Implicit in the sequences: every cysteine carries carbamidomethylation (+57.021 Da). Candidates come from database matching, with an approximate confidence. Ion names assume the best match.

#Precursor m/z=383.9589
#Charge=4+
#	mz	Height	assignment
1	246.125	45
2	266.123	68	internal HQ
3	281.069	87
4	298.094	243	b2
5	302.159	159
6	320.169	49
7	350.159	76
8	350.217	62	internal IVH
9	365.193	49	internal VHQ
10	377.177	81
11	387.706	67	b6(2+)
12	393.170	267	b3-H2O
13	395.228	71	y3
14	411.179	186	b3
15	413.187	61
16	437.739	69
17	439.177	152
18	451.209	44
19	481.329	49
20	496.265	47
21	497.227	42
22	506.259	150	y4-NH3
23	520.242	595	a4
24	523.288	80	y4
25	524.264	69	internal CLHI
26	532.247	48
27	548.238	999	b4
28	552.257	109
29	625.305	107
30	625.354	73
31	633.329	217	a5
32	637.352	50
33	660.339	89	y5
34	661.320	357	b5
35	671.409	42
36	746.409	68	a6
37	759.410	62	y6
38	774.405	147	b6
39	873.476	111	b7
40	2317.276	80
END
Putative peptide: HCLHIIVHQFTK
Confidence: near certain
Modified residues: only the fixed ones; Elemental formula: C70H109N21O16S; Calculated monoisotopic mass: 1531.8082 Da; Precursor mass error: -1.1 ppm; Matched intensity: 73%; Bonds covered: 8 of 11; Organism: Mus musculus; Precursor neutral mass: 1531.806 Da

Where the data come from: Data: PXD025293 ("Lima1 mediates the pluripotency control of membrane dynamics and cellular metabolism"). Sample: Mus musculus. Recorded for this sample: treatment: proximity-dependent biotinylation of Lima1 interactors; extract: anti-biotin antibody enrichment of biotinylated peptides. The protein sample was treated with trypsin for digestion. MS/MS acquired on timsTOF Pro. The peak lists were processed by MaxQuant, which moves fragments of known charge to their 1+ m/z.